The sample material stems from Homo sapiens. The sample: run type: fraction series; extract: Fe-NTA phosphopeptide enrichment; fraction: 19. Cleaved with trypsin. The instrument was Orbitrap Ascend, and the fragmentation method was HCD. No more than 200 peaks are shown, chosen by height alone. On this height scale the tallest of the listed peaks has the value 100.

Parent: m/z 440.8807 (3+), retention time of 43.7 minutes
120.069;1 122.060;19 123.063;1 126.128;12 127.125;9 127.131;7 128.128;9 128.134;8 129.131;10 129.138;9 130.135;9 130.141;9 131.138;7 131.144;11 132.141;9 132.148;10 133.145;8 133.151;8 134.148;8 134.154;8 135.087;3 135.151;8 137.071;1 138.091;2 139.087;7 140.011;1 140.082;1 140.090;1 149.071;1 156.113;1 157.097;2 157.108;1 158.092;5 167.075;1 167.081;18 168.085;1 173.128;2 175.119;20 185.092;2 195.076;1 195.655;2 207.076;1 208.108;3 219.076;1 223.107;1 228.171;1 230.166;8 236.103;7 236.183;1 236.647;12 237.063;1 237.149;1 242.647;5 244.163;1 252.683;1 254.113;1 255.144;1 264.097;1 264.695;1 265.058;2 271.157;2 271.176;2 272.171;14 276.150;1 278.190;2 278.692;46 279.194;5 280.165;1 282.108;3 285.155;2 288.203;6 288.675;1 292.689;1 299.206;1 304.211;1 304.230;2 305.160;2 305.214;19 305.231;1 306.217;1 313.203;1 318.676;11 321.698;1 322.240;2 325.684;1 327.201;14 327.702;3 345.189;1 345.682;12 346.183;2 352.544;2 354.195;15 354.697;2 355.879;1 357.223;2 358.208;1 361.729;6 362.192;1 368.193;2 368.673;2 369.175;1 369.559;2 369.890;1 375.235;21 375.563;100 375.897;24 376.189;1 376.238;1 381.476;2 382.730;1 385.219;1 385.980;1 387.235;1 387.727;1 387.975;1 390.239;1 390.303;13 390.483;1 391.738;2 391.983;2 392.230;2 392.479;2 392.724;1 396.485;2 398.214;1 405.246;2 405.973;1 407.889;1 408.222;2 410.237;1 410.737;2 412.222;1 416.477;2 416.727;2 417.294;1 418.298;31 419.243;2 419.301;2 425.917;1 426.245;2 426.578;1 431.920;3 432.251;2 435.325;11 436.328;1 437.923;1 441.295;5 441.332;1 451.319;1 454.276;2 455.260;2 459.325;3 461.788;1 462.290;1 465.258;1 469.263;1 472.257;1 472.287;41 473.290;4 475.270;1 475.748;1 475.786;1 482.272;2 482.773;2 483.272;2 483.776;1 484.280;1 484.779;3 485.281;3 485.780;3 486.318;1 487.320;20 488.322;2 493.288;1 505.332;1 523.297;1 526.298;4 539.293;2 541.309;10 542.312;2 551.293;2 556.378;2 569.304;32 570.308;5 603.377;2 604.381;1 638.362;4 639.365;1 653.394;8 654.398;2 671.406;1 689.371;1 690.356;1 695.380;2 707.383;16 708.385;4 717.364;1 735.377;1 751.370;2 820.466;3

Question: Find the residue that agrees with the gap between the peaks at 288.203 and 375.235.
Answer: The step is 87.032; serine (S) has residue mass 87.032 and matches it.

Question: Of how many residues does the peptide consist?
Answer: Residues: 8.

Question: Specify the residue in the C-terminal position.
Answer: R, that is, arginine.

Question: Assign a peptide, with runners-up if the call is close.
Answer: (tmtpro)-LS(ph)PS(ph)PSLR
Posterior probability: 0.99

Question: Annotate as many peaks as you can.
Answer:
- 126.128: reporter ion
- 127.125: reporter ion
- 127.131: reporter ion
- 128.128: reporter ion
- 128.134: reporter ion
- 129.131: reporter ion
- 129.138: reporter ion
- 130.135: reporter ion
- 130.141: reporter ion
- 131.138: reporter ion
- 131.144: reporter ion
- 132.141: reporter ion
- 132.148: reporter ion
- 133.145: reporter ion
- 133.151: reporter ion
- 134.148: reporter ion
- 134.154: reporter ion
- 135.151: reporter ion
- 157.108: y1-H2O
- 158.092: y1-NH3
- 175.119: y1
- 236.647: y4(2+)
- 237.149: y4(2+) M+1
- 271.157: y5-H3PO4(2+)
- 271.176: y2-NH3
- 288.203: y2
- 305.214: tag ion
- 306.217: tag ion M+1
- 357.223: y3-H2O
- 358.208: y3-NH3
- 368.673: y6(2+)
- 369.175: y6(2+) M+1
- 375.235: y3
- 390.303: a1
- 408.222: parent-H3PO4(3+)
- 418.298: b1
- 419.301: b1 M+1
- 454.276: y4-H2O
- 455.260: y4-NH3
- 472.287: y4
- 473.290: y4 M+1
- 487.320: b2-H3PO4
- 488.322: b2-H3PO4 M+1
- 541.309: y5-H3PO4
- 542.312: y5-H3PO4 M+1
- 638.362: y6-H3PO4
- 639.365: y6-H3PO4 M+1
- 751.370: b4-H3PO4